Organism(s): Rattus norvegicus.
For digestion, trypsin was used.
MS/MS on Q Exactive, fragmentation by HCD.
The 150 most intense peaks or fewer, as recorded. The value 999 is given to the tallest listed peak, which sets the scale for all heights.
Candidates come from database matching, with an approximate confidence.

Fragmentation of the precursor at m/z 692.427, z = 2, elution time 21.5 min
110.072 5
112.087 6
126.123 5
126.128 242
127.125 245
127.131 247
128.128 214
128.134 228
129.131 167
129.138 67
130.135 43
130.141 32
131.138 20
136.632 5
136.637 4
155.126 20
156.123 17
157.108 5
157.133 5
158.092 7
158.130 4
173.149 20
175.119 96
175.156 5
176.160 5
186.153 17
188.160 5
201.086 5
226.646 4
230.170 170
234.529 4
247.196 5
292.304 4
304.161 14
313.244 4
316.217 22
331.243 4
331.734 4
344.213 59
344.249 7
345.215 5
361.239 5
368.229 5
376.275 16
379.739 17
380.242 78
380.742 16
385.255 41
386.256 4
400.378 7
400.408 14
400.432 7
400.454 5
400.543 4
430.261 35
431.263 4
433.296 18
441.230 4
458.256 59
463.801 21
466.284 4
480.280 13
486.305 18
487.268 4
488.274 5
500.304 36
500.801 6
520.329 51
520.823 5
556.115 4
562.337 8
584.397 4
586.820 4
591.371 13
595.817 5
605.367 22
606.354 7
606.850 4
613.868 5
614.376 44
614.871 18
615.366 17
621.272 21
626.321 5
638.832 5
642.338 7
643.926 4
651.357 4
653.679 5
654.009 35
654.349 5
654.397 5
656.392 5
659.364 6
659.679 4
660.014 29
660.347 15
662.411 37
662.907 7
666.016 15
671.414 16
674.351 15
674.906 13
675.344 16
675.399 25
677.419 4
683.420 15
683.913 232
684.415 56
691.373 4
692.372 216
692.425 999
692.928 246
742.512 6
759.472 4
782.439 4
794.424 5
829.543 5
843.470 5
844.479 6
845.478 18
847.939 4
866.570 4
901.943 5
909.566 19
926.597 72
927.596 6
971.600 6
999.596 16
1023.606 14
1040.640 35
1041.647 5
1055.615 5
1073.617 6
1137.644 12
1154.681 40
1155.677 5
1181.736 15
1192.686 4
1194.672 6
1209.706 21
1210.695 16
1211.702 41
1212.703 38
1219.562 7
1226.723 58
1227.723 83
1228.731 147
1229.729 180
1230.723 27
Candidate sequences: {"[TMT6plex]-NNPSK[TMT6plex]PLR": 0.99}
Calculated mass: 1382.8400 Da | Share of listed intensity explained: 68% | Source protein: WD repeat-containing protein 1 (Wdr1, Q5RKI0) | Residues: 307-314 | Organism: Rattus norvegicus | Neutral mass: 1382.839 Da | Order taken from the database: P6-L7
Ion assignments: 692.43 precursor++ | 127.13 tag reporter | 692.93 precursor++ isotope | 127.13 tag reporter | 126.13 tag reporter | 683.91 precursor-NH3++ | 128.13 tag reporter | 128.13 tag reporter | 230.17 whole tag | 129.13 tag reporter | 175.12 y1 | 926.60 y6 | 129.14 tag reporter | 344.21 b1 | 458.26 b2 | 684.42 precursor-NH3++ isotope | 130.14 tag reporter | 385.26 y3 | 500.30 b5++ | 430.26 a2 | 1040.64 y7 | 130.14 tag reporter | 316.22 a1 | 605.37 b7++ | 463.80 y6++ | 131.14 tag reporter | 909.57 y6-NH3 | 999.60 b5 | 683.42 precursor-H2O++ | 1023.61 y7-NH3 | 642.34 b4 | 158.09 y1-NH3 | 112.09 R-NH3 immonium | 927.60 y6 isotope | 971.60 a5 | 742.51 y4 | 500.80 b5++ isotope | 520.82 y7++ | 157.11 y1-H2O | 126.12 tag reporter | 368.23 y3-NH3 | 345.22 b1 isotope | 656.39 internal NPSK[TMT6plex] | 1041.65 y7 isotope | 829.54 y5 | 441.23 b2-NH3 | 386.26 y3 isotope | 431.26 a2 isotope